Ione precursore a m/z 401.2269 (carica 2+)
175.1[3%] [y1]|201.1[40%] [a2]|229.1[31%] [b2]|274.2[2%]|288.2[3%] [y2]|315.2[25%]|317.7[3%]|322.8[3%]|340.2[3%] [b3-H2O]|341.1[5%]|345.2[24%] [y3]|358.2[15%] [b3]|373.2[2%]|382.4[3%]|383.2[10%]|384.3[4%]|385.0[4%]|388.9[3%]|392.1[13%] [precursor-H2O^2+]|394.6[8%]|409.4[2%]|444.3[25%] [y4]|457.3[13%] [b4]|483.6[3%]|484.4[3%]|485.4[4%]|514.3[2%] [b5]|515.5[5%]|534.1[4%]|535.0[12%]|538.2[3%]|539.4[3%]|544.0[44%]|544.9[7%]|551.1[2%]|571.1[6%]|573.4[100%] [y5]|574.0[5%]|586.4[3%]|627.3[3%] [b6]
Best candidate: DIEVGIR
Estimated probability: 98%
PTMs: none
Calculated monoisotopic mass: 800.4392 Da
Mass error: +0.0 ppm
Intensity explained: 61%
Backbone bonds with an ion: 5 of 6
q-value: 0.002
Precursor neutral mass: 800.439 Da
Order taken from the database: D1-I2

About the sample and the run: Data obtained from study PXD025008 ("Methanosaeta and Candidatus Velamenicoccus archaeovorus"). Recorded for this sample: run type: fraction series; organism: Methanosaeta and Candidatus Velamenicoccus archaeovorus (enrichment culture); material: cells; medium: methanogenic medium with limonene as carbon source; extract: 10 000 S pellet (10kS cells); fraction: gel slice 01. Proteolysis: trypsin. Setup: LTQ Orbitrap Velos, CID. Fragments were measured at unit resolution, so match them within 0.5 m/z.